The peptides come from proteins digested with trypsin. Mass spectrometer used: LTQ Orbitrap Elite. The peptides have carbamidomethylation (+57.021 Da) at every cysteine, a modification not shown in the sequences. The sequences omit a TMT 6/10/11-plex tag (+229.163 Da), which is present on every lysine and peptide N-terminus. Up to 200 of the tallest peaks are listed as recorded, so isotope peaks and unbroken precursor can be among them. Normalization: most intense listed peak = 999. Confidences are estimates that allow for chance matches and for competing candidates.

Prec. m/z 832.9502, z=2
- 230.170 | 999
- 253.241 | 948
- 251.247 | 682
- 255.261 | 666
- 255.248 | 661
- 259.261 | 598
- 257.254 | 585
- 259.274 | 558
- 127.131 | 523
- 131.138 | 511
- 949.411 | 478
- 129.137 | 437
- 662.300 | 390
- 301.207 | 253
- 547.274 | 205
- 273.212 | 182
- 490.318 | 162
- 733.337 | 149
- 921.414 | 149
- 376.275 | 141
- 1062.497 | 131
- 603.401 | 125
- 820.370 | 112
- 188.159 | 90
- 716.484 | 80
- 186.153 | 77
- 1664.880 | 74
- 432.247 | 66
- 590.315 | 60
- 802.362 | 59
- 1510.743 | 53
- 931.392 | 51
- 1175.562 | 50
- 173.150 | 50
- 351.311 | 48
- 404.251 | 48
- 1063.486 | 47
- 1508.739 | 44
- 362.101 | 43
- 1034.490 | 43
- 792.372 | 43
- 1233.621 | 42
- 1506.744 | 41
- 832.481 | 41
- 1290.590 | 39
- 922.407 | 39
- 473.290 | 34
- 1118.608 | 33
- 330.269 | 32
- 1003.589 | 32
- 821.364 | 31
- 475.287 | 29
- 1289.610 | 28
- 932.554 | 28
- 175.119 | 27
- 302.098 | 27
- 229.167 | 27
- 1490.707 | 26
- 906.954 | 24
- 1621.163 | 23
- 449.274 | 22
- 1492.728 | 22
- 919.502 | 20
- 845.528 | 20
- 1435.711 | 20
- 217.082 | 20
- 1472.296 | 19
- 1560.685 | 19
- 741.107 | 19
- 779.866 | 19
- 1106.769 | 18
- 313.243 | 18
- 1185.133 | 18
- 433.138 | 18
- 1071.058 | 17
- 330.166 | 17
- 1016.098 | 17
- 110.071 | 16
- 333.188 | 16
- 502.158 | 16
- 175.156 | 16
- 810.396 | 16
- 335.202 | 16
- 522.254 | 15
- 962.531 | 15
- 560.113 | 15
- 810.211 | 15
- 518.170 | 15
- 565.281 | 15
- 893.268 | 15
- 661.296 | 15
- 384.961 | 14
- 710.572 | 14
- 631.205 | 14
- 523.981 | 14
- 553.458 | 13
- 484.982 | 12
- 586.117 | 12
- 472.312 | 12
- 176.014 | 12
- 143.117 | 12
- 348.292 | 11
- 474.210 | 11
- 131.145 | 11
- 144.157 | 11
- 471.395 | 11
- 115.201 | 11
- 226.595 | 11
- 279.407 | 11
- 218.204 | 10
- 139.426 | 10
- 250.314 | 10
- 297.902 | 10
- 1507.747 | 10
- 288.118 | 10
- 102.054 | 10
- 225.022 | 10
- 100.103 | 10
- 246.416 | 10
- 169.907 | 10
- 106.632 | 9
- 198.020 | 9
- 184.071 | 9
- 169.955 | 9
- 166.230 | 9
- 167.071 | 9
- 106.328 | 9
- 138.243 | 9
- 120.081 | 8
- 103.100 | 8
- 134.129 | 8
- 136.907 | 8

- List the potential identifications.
  - AMDDASEILNK: 99%

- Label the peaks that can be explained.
  376.275 y1; 490.318 y2; 603.401 y3; 716.484 y4; 845.528 y5; 932.554 y6; 1003.589 y7; 301.207 b1; 432.247 b2; 547.274 b3; 662.300 b4; 733.337 b5; 820.370 b6; 949.411 b7; 1062.497 b8; 1289.610 b10; 473.290 y2-NH3; 802.362 b6-H2O; 931.392 b7-H2O; 273.212 a1; 404.251 a2; 792.372 a6; 921.414 a7; 1664.880 precursor; 288.118 int. ASE; 302.098 int. DDA; 330.166 int. SEI; 362.101 int. MDD; 433.138 int. MDDA; 102.054 immonium E; 230.170 intact tag; 127.131 reporter; 129.137 reporter; 131.138 reporter; 131.145 reporter

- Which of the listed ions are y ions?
  y1, y2, y3, y4, y5, y6 and y7.

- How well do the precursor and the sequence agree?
  The mass error is +0.1 ppm, as the calculated m/z is 832.9501.

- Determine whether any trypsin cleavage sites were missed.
  Zero.

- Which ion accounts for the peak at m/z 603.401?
  It is y3 at m/z 603.401: the last 3 residues (LNK), charge 1+.